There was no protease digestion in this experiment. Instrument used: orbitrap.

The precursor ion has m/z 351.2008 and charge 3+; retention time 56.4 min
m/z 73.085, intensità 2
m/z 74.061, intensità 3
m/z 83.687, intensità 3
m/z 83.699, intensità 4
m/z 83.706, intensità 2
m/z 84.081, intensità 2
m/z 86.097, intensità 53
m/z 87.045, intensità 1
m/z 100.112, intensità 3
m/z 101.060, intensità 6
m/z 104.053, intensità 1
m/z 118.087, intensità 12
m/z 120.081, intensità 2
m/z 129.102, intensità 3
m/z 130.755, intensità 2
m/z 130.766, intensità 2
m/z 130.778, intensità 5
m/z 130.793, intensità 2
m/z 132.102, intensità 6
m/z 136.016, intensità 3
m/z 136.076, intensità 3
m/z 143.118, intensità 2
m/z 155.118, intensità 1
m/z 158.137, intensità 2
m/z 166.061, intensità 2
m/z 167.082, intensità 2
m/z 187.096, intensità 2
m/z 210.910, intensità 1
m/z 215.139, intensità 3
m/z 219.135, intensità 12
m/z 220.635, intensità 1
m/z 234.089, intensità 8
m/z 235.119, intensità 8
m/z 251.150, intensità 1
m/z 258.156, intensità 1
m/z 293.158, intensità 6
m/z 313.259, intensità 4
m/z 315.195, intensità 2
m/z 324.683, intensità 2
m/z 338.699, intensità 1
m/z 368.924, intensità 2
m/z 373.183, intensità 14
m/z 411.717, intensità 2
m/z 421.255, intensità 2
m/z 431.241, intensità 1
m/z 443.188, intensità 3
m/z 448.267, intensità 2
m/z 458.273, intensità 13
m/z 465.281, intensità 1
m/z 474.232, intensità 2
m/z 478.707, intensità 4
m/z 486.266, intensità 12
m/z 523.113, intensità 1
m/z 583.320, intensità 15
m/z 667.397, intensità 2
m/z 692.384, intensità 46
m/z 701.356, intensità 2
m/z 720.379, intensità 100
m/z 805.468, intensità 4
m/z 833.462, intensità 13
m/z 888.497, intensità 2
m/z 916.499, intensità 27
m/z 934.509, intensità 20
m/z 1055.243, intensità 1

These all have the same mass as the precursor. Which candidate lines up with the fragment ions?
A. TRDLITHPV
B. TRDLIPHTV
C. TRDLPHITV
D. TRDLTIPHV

Answer: C

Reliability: 0.99
Ion assignments: a1 (74.06) | imm(L/I) (86.10) | y1 (118.09) | b3(2+) (187.10) | int. IT (215.14) | y2 (219.14) | int. PH (235.12) | int. HI (251.15) | b2 (258.16) | b3 (373.18) | a4 (458.27) | b4 (486.27) | b5 (583.32) | a6 (692.38) | b6 (720.38) | a7 (805.47) | b7 (833.46) | b8-H2O (916.50) | b8 (934.51)